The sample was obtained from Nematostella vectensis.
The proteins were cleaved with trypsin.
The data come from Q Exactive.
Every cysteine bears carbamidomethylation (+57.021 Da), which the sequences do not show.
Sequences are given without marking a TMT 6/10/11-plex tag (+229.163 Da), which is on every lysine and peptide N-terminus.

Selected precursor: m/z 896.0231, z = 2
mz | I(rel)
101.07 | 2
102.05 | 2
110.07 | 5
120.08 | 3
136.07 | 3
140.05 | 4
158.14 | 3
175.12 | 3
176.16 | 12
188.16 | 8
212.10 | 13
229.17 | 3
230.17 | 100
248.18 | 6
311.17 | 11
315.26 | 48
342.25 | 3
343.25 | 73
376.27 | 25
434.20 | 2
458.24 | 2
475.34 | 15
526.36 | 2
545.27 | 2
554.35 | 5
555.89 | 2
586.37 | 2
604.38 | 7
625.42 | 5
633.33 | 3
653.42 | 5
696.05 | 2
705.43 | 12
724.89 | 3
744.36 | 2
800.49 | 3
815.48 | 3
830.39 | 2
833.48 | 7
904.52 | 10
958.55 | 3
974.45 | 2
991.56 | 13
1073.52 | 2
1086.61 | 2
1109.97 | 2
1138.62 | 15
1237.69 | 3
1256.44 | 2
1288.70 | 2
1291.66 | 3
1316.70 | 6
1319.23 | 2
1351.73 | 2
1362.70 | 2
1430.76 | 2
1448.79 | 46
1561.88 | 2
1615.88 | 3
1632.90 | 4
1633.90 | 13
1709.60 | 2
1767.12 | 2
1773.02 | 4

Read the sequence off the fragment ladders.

The 2+ precursor at m/z 896.0231 corresponds to a neutral mass of 1790.032 Da.

For the y series, read from the C-terminus and start from water plus a proton (19.018):
y1 376.27: +357.25 = K(+229.16)
y2 475.34: +99.07 = V
y3 604.38: +129.04 = E
y4 705.43: +101.05 = T
y5 833.48: +128.05 = Q
y6 904.52: +71.04 = A
y7 991.56: +87.04 = S
y8 1138.62: +147.06 = F
y9 1237.69: +99.07 = V
y10 1351.73: +114.04 = N
y11 1448.79: +97.06 = P
What is left from the last y ion to MH+: 342.25 = L/I with the terminal +229.16

b-ion series, N-terminus onward, starting at 1.007 (a proton):
b1 343.25: +342.24 = L/I with the terminal +229.16
b3 554.35: +211.10 = a gap, perhaps N + P
b4 653.42: +99.07 = V
b5 800.49: +147.07 = F
b7 958.55: +158.06 = a gap, perhaps A + S, or G + T
b8 1086.61: +128.06 = Q
b10 1316.70: +230.09 = a gap, perhaps E + T, or M + V
From the final b ion to the whole peptide (MH+ minus water): 456.33 = a gap, perhaps K(+229.16) + V

Answer: the peptide is IPNVFSAQTEVK, with calculated mass 1790.034 Da. Caveat: nothing in these steps tells L from I.

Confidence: almost certain, 99%
What each peak is: 376.27 is y1+; 475.34 is y2+; 604.38 is y3+; 705.43 is y4+; 833.48 is y5+; 904.52 is y6+; 991.56 is y7+; 1138.62 is y8+; 1237.69 is y9+; 1351.73 is y10+; 1448.79 is y11+; 724.89 is y11++; 343.25 is b1+; 554.35 is b3+; 653.42 is b4+; 800.49 is b5+; 958.55 is b7+; 1086.61 is b8+; 1316.70 is b10+; 586.37 is y3-H2O+; 815.48 is y5-H2O+; 1430.76 is y11-H2O+; 315.26 is a1+; 526.36 is a3+; 625.42 is a4+; 1288.70 is a10+; 212.10 is int. PN; 311.17 is int. PNV; 434.20 is int. FSAQ; 458.24 is int. PNVF; 545.27 is int. PNVFS; 101.07 is immonium Q; 102.05 is immonium E; 120.08 is immonium F; 230.17 is tag ion